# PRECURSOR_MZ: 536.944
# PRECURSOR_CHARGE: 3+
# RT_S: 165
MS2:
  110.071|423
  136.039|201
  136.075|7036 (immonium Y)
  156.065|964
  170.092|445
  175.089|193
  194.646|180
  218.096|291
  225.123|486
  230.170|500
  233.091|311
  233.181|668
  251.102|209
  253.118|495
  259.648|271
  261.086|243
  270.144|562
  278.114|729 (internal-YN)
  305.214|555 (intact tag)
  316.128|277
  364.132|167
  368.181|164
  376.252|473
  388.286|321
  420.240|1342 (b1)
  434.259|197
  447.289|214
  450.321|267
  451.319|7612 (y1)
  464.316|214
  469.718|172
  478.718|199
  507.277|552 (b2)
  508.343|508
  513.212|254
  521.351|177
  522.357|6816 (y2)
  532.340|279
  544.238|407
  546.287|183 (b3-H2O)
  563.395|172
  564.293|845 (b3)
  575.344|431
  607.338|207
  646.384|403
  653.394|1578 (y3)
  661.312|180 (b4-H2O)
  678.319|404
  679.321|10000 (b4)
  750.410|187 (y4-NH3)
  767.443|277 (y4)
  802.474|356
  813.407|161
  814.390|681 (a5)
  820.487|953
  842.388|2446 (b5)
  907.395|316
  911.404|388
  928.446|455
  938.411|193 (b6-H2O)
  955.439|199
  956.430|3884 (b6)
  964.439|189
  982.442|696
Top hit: [TMTpro]-DSGDYNMAK[TMTpro] - confident, 99%
Modified residues: a TMTpro tag on the N-terminus and a TMTpro tag on K9
Formula: C56[13C]14H111N13[15N]4O23S
Explained intensity: 74%
Bonds covered: 8 of 8
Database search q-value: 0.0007
Peptide ends: one end was not made by the enzyme
Stretches of unproven order: none

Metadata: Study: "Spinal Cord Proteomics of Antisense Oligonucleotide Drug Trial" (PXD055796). Species: Homo sapiens. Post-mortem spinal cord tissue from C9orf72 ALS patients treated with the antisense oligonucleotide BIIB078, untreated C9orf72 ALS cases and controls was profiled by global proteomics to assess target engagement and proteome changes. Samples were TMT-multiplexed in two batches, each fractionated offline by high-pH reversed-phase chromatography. Recorded for this sample: run type: fraction series; material: spinal cord tissue; extract: high-pH reversed-phase peptide fraction; fraction: 62. Protease used: trypsin. Instrument = Orbitrap Astral; fragmentation = HCD.